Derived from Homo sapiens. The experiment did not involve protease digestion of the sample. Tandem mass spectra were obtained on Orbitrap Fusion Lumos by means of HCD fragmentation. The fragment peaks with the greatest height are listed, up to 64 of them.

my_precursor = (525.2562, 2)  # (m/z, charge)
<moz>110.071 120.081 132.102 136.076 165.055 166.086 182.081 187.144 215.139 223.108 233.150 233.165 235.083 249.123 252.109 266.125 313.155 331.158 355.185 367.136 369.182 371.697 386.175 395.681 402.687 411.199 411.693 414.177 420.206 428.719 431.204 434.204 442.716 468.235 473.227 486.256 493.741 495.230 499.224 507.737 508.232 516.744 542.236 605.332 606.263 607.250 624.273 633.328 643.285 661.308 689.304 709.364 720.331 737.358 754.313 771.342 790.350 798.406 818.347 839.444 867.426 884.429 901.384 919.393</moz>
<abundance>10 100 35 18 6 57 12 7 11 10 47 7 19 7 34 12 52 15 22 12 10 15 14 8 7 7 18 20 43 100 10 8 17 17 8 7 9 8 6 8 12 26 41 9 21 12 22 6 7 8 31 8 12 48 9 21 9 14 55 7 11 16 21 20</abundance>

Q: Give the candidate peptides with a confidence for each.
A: NHDKEIFF - 99%

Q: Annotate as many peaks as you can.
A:
imm(H): 110.07
imm(F): 120.08
y1: 166.09
b2-NH3: 235.08
b2: 252.11
y2: 313.16
b3: 367.14
b6 2+: 369.18
b7-NH3 2+: 434.20
b7 2+: 442.72
y7 2+: 468.24
internal DKEI: 486.26
b4: 495.23
precursor-NH3 2+: 516.74
b5-H2O: 606.26
b5-NH3: 607.25
b5: 624.27
a6: 709.36
b6-NH3: 720.33
b6: 737.36
y6: 798.41
b7: 884.43

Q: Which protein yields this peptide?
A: Cold shock domain-containing protein E1 (CSDE1, O75534), residues 537 to 544.

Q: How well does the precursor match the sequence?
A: The deviation from the calculated m/z of 525.2562 is 0.0 ppm.

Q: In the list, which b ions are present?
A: b2, b3, b4, b5, b6 and b7.